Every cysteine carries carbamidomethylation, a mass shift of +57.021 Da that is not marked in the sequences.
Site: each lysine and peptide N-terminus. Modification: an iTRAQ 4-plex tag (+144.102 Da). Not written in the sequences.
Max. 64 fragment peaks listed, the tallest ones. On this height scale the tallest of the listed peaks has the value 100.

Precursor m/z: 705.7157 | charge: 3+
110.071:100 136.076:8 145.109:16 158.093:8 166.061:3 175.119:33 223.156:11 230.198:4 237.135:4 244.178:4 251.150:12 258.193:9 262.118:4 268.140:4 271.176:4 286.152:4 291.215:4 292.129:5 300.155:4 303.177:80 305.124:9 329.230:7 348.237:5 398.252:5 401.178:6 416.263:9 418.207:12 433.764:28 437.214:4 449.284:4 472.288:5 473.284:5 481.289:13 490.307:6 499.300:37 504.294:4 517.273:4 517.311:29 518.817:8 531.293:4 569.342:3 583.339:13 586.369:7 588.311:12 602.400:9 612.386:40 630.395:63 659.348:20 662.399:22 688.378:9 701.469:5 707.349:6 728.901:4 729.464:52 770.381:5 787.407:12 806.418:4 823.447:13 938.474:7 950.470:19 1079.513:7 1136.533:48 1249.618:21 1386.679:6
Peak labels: 175.119 (y1); 303.177 (y3); 418.207 (y4); 517.273 (y5); 588.311 (y6); 659.348 (y7); 787.407 (y8); 950.470 (y9); 1079.513 (y10); 1136.533 (y11); 1249.618 (y12); 1386.679 (y13); 258.193 (b1); 329.230 (b2); 416.263 (b3); 517.311 (b4); 630.395 (b5); 729.464 (b6); 433.764 (b7++); 490.307 (b8++); 518.817 (b9++); 583.339 (b10++); 728.901 (b12++); 158.093 (y1-NH3); 286.152 (y3-NH3); 401.178 (y4-NH3); 770.381 (y8-NH3); 398.252 (b3-H2O); 499.300 (b4-H2O); 612.386 (b5-H2O); 230.198 (a1); 602.400 (a5); 701.469 (a6); 223.156 (int HL-CO); 237.135 (int VH); 251.150 (int HL); 292.129 (int YQ); 300.155 (int LGE); 437.214 (int HLGE); 110.071 (imm(H)); 136.076 (imm(Y)); 145.109 (intact tag)
Putative peptide: LASTLVHLGEYQAAVDGAR
Estimated probability: 99%
Modifications: only the fixed ones
Intensity explained: 85%
Backbone bonds with an ion: 17 of 18
Neutral mass: 2114.125 Da

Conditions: Sampled organism(s): Mus musculus. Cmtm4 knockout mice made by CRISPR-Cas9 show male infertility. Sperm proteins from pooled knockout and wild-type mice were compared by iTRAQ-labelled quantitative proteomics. The sample: material: sperm; itraq mix: Cmtm4 knockout and wild type. For digestion, trypsin was used. What were the spectra measured on? Q Exactive.